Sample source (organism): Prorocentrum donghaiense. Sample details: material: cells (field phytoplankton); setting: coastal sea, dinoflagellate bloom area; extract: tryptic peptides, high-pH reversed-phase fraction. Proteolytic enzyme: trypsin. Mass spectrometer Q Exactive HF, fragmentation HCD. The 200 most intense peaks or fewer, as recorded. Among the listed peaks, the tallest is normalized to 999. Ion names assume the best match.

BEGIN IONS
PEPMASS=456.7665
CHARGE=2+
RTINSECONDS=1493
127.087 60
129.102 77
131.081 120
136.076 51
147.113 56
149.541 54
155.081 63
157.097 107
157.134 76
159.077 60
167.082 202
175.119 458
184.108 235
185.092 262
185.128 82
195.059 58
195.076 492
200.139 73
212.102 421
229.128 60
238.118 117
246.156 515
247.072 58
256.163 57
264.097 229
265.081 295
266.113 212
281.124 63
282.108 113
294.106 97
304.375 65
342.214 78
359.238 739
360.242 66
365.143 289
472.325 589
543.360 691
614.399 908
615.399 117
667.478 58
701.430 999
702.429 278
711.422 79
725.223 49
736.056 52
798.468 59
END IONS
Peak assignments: 131.08 is internal-SA-CO, 157.10 is internal-PS-CO, 157.13 is internal-AL-CO, 159.08 is internal-SA, 167.08 is internal-PS-H2O, 175.12 is y1, 184.11 is a2, 185.09 is internal-PS, 185.13 is internal-AL, 195.08 is b2-NH3, 212.10 is b2, 229.13 is y2-NH3, 246.16 is y2, 281.12 is b3-H2O, 282.11 is b3-NH3, 342.21 is y3-NH3, 359.24 is y3, 360.24 is y3 isotope, 472.33 is y4, 543.36 is y5, 614.40 is y6, 615.40 is y6 isotope, 701.43 is y7, 702.43 is y7 isotope
Candidate peptides:
#1 NPSAALIAR [95%]
#2 NPSAALLAR [5%]
These differ only by I and L, which have the same mass.
Modifications: none
Calculated monoisotopic mass: 911.5189 Da
Share of listed intensity explained: 78%
Cleavages seen: 7 of 8